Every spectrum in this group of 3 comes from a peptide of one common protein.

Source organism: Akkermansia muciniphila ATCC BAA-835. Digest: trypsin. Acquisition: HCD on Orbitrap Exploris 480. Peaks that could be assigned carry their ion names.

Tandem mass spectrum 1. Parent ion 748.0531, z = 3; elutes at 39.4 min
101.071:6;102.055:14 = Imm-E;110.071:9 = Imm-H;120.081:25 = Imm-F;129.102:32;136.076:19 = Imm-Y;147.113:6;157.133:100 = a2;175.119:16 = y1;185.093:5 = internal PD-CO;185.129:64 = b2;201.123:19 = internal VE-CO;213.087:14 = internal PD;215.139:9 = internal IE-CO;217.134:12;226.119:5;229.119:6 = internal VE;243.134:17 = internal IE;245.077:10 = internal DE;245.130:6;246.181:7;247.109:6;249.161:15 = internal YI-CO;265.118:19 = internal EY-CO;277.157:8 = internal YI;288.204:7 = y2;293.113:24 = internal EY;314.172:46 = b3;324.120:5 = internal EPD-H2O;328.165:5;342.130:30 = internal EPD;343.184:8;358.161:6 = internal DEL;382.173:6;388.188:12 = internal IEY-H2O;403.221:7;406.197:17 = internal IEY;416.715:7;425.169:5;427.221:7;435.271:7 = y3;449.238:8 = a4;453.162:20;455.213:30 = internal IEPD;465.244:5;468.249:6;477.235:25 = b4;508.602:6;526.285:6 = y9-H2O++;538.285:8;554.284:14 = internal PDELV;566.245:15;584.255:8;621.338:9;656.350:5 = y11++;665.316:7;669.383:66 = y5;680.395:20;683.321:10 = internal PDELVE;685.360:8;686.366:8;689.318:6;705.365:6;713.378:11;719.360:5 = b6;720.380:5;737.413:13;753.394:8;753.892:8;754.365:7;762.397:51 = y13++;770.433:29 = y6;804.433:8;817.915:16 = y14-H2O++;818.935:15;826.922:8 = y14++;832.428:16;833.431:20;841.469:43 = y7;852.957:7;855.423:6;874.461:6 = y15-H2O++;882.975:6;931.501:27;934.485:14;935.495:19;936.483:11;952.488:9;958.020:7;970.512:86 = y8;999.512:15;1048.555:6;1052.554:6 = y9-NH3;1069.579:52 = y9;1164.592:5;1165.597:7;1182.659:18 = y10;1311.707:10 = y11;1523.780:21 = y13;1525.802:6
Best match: AIEYIEPDELVEATPHFIR, probability 99%
Likely co-fragmented peptide: FRPHFFPFTEPSFEIDVK/3 at m/z 747.38, with 147.113 = y1 | 246.181 = y2 | 538.285 = b4 | 685.360 = b5 | 832.428 = b6 | 934.485 = y8

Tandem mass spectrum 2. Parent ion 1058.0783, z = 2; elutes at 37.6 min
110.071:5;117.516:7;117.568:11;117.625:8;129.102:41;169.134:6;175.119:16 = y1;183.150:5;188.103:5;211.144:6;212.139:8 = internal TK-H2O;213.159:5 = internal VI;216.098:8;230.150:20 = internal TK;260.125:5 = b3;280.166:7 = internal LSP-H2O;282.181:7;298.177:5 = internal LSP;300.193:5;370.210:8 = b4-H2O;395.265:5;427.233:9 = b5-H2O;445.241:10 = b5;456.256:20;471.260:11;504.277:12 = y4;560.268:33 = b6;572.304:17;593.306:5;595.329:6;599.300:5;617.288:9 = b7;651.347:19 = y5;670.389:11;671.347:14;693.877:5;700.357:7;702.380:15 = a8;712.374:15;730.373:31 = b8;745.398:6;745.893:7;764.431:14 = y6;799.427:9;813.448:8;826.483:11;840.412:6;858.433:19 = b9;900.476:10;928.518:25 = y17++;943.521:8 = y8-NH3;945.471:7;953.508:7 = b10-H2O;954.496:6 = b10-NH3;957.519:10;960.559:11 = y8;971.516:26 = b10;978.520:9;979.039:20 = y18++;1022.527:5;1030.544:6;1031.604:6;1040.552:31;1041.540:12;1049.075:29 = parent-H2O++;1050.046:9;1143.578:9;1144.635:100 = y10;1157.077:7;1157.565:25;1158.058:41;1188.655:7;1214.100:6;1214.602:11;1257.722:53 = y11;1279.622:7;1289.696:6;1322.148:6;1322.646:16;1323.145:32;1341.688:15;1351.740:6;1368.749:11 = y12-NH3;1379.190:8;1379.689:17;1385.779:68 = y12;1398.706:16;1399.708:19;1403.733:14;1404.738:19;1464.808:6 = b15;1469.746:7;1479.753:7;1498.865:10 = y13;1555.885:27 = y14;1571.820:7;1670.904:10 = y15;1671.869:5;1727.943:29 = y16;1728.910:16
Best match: SATKGDGIQLSPPVIFSLER, probability 99%

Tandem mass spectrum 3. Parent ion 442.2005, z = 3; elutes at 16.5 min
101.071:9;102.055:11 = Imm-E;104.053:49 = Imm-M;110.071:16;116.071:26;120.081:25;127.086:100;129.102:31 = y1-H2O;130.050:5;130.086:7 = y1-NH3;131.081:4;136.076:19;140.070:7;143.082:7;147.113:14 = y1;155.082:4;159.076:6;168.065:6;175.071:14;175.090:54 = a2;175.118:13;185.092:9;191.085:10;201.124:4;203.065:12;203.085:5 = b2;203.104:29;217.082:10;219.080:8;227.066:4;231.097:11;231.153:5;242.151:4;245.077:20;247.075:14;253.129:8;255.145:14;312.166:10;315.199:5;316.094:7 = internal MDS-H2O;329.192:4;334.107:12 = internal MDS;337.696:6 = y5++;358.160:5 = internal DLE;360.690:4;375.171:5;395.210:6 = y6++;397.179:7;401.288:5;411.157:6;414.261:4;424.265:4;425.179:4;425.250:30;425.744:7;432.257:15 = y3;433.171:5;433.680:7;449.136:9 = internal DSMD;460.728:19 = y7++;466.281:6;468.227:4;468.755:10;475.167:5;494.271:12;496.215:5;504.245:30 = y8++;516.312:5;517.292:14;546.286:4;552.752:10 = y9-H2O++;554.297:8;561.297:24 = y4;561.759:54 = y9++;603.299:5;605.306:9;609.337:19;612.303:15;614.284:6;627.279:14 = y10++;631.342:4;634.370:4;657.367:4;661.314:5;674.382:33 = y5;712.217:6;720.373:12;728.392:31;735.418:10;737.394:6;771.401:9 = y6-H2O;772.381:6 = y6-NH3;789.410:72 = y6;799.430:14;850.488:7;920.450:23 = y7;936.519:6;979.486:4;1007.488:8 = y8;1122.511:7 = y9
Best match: AMDSMDLEREK, probability 99%

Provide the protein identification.
Large ribosomal subunit assembly factor BipA (bipA, B2UQ24).

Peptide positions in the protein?
AMDSMDLEREK (44-54), SATKGDGIQLSPPVIFSLER (553-572), AIEYIEPDELVEATPHFIR (573-591).

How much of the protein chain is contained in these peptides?
In residues: 50 of 611, or 8%.